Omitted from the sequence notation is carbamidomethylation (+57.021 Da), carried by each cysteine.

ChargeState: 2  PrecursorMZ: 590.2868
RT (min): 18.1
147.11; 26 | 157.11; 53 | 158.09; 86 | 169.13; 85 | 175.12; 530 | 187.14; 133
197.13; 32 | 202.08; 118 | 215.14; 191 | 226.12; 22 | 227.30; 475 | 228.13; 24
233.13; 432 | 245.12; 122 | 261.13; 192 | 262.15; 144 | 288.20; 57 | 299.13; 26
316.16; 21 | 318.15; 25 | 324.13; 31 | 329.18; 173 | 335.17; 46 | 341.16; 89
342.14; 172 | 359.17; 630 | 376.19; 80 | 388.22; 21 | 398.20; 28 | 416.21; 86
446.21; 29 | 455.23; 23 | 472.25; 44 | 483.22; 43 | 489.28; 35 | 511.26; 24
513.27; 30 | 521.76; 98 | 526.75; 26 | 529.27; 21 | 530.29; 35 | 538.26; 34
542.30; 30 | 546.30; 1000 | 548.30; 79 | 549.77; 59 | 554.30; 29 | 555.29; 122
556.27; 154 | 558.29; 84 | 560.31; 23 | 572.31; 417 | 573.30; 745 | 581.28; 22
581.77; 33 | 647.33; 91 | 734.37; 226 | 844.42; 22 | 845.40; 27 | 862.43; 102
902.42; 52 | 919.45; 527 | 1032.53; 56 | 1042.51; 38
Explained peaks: 157.11: y1-H2O | 158.09: y1-NH3 | 175.12: y1 | 197.13: b2-CH4SO | 233.13: a2 | 261.13: b2 | 288.20: y2 | 318.15: b3 | 446.21: b4 | 558.29: precursor-CH4SO++ | 581.28: precursor-H2O++ | 581.77: precursor-NH3++ | 647.33: y5 | 734.37: y6 | 844.42: y7-H2O | 845.40: y7-NH3 | 862.43: y7 | 902.42: y8-NH3 | 919.45: y8 | 1032.53: y9
Peptide: M(ox)LGQSTEELR (confidence 0.99)
PTMs: oxidation on M1
Chemical formula: C47H82N14O19S
Mass error: -0.9 ppm
Bonds covered: 7 of 9
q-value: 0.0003
Source protein: Apolipoprotein E (APOE, P02649)
Protein positions: 143-152
Species: Homo sapiens
Neutral mass: 1178.559 Da
Cleavage: one end was not made by the enzyme
Residues whose order the peaks leave open: T6-E8

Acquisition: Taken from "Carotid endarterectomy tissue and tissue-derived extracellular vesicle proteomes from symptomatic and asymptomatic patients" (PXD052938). The sample material stems from Homo sapiens. Protein cleavage by trypsin. Peptides were fragmented with HCD and the spectra were recorded on Orbitrap Exploris 480.